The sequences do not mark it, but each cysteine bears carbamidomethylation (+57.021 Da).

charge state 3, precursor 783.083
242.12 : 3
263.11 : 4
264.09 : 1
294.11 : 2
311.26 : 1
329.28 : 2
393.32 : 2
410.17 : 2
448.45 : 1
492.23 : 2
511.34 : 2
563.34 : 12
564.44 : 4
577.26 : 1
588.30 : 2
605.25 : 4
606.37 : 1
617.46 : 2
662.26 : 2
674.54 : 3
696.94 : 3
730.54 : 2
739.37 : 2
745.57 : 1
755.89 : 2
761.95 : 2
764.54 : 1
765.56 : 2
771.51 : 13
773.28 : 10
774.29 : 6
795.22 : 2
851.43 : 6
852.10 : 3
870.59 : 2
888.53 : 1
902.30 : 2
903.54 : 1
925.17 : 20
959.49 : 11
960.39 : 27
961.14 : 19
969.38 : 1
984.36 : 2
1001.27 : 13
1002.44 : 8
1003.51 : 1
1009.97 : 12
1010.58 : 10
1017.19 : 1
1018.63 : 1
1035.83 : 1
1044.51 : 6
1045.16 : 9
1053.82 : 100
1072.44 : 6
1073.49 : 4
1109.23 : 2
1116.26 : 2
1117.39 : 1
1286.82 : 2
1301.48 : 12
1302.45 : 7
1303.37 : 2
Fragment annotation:
m/z 393.32: y3
m/z 674.54: y6
m/z 851.43: y15^2
m/z 925.17: y16^2
m/z 960.39: y17^2
m/z 1009.97: y18^2
m/z 1053.82: y19^2
m/z 242.12: b2
m/z 1001.27: y18-18^2
m/z 1044.51: y19-18^2
m/z 1072.44: b10-17
m/z 1073.49: b10-17 13C
Call: LQSVAFLENSQLETLGSHVFK
Certainty: near certain
Modified residues: none; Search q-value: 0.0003; Precursor neutral mass: 2346.227 Da; Residues the ladder does not order: L1-Q2, L7-L15, G16-H18, V19-K21

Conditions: The study's record names Acetobacterium wieringae and Anaerotignum neopropionicum DSM 3847. Conditions of this sample: strain: Acetobacterium wieringae strain JM + Anaerotignum neopropionicum DSM 3847; material: cell pellet; treatment: carbon monoxide with 20 mM acetate; medium: basal medium with 1 mM formate, 0.1 g/L yeast extract, 20 mM acetate, CO/N2/CO2 (50:30:20) headspace; time: day 4; extract: SDS lysate, in-gel trypsin digest; fraction: gel slice 1. Proteins were digested with trypsin. Acquisition details: instrument LTQ Orbitrap, fragmentation CID. Fragment tolerance: 0.5 m/z.